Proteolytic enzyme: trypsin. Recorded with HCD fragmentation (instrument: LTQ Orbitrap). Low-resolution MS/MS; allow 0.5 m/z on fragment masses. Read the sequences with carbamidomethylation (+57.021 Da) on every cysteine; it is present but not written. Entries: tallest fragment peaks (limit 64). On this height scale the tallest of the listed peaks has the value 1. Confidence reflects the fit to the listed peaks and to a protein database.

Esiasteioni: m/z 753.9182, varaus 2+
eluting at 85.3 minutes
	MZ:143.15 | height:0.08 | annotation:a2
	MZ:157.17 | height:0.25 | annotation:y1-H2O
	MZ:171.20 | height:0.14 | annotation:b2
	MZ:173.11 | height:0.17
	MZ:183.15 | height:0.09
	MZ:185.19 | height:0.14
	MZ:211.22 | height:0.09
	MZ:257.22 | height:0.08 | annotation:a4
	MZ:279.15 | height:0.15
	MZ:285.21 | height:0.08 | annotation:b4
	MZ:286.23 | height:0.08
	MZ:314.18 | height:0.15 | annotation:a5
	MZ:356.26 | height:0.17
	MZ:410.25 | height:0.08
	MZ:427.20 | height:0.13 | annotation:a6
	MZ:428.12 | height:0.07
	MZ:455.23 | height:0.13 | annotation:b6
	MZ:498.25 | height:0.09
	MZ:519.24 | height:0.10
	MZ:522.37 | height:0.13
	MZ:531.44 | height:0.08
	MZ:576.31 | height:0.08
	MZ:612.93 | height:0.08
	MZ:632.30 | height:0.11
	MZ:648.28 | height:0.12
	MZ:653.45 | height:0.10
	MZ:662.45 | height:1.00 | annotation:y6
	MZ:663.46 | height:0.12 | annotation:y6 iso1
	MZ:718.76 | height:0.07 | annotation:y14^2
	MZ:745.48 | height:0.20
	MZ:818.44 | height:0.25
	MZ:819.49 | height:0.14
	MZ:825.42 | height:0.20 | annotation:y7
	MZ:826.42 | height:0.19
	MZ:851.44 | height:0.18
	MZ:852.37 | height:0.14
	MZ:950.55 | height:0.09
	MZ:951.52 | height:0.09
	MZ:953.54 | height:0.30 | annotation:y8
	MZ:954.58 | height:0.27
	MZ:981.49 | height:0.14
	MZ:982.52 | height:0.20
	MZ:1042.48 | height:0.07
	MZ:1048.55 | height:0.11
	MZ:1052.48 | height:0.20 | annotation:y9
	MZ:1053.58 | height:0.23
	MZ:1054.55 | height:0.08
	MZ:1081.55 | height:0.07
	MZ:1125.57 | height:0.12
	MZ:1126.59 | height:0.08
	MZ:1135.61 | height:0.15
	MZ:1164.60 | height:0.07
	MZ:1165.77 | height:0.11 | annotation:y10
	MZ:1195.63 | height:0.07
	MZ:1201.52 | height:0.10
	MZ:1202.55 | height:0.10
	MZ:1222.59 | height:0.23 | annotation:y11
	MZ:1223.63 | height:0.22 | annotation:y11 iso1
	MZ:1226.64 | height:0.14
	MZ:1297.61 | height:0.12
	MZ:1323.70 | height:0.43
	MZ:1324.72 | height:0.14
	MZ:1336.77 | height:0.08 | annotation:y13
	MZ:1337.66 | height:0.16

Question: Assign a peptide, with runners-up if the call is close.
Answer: AVGGGLVQYSSVLTR, probability 99%

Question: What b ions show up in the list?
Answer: b2, b4 and b6.

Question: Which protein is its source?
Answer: Proline-, glutamic acid- and leucine-rich protein 1 (pelp1, A0AA52KV99), residues 354 to 368.

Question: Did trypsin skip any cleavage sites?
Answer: No missed sites.